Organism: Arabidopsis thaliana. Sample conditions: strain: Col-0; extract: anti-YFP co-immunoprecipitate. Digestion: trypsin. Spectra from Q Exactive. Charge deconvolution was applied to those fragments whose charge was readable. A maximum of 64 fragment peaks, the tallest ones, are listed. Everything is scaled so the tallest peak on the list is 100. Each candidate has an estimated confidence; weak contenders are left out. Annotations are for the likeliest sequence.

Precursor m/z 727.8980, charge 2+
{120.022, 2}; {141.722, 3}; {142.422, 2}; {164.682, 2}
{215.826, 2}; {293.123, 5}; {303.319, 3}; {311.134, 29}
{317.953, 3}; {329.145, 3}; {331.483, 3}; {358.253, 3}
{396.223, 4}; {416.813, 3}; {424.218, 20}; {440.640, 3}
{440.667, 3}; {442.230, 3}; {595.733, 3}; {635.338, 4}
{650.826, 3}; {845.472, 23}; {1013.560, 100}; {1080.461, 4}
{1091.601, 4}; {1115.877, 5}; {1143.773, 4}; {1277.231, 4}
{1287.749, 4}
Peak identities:
635.338 y6
845.472 y8
1013.560 y10
329.145 b4
442.230 b5
311.134 b4-H2O
424.218 b5-H2O
Peptide: SGPSIPAPISNSLSK
Probability: 0.90
Precursor error: +2.6 ppm | Cleavages seen: 4 of 14 | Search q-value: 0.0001